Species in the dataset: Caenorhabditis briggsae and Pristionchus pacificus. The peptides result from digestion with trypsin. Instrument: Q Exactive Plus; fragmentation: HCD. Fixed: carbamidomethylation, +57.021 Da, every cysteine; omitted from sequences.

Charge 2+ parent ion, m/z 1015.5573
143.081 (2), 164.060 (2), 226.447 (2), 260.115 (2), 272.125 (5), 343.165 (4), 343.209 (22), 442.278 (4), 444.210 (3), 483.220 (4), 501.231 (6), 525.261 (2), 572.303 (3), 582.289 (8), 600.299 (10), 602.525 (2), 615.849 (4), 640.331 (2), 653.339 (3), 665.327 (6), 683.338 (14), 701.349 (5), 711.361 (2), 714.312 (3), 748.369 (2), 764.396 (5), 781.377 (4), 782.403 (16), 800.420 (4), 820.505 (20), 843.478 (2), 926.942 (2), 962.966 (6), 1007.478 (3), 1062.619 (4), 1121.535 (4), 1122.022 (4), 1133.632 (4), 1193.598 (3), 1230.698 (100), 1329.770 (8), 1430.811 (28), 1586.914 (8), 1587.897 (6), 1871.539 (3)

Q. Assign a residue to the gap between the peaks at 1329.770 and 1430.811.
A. It works out to 101.041, which fits threonine (T) (residue mass 101.048).

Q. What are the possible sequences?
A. {"AAEATGVTVPANQPPLAVPAR": 0.99}

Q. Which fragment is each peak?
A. 343.209 -> y3, 442.278 -> y4, 820.505 -> y8, 1062.619 -> y10, 1133.632 -> y11, 1230.698 -> y12, 615.849 -> y12++, 1329.770 -> y13, 1430.811 -> y14, 1586.914 -> y16, 143.081 -> b2, 272.125 -> b3, 343.165 -> b4, 444.210 -> b5, 501.231 -> b6, 600.299 -> b7, 701.349 -> b8, 800.420 -> b9, 483.220 -> b6-H2O, 582.289 -> b7-H2O, 683.338 -> b8-H2O, 782.403 -> b9-H2O, 1193.598 -> b13-NH3, 572.303 -> a7

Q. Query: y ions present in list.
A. y3, y4, y8, y10, y11, y12, y13, y14 and y16.

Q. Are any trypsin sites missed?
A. No, none.

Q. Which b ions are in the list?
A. b2, b3, b4, b5, b6, b7, b8 and b9.